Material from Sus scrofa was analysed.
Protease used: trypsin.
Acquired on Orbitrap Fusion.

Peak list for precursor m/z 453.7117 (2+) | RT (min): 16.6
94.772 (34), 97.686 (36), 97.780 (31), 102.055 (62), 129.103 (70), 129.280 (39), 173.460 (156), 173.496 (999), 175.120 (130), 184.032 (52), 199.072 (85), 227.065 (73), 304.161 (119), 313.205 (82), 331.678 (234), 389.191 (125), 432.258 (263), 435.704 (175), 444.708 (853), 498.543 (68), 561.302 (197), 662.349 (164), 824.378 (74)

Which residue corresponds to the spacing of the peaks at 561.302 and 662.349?
For a gap of 101.047, the match is threonine (T), with residue mass 101.048.

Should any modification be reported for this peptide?
No, nothing to report.

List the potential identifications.
  EDTEKER [confident, 99%]

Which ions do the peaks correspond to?
102.055: a1+, 175.120: y1+, 227.065: b2-H2O+, 304.161: y2+, 331.678: y5++, 389.191: y6++, 432.258: y3+, 444.708: parent-H2O++, 561.302: y4+, 662.349: y5+

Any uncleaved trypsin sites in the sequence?
The missed-cleavage count is 1, with no cut after K5.

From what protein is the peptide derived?
Troponin I, cardiac muscle (TNNI1, A0A8D0PVN4), residues 268 to 274; it is shared, with other genes numbering 7.